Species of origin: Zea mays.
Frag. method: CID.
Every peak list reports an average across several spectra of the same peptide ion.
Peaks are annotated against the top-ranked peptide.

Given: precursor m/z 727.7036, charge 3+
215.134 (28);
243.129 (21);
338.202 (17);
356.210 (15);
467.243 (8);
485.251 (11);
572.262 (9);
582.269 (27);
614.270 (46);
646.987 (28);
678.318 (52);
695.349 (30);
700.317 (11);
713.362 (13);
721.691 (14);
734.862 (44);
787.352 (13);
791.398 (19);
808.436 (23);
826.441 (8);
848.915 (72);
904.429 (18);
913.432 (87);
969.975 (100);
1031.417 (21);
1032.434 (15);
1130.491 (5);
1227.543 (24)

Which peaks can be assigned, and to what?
{"572.262": "y(4)", "700.317": "y(5)", "787.352": "y(6)", "1031.417": "y(8)", "1130.491": "y(9)", "1227.543": "y(10)", "614.270": "y(10)++", "678.318": "y(11)++", "734.862": "y(12)++", "791.398": "y(13)++", "848.915": "y(14)++", "913.432": "y(15)++", "969.975": "y(16)++", "646.987": "y(16)+++", "243.129": "b(2)", "356.210": "b(3)", "485.251": "b(4)", "713.362": "b(6)", "826.441": "b(7)", "904.429": "y(15)-H2O++", "338.202": "b(3)-H2O", "467.243": "b(4)-H2O", "582.269": "b(5)-H2O", "695.349": "b(6)-H2O", "808.436": "b(7)-H2O", "215.134": "a(2)", "721.691": "precursor-H2O+++", "1032.434": "y(8) isotope"}

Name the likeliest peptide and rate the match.
1. EILEDLLKPVDESQDYFK [near certain]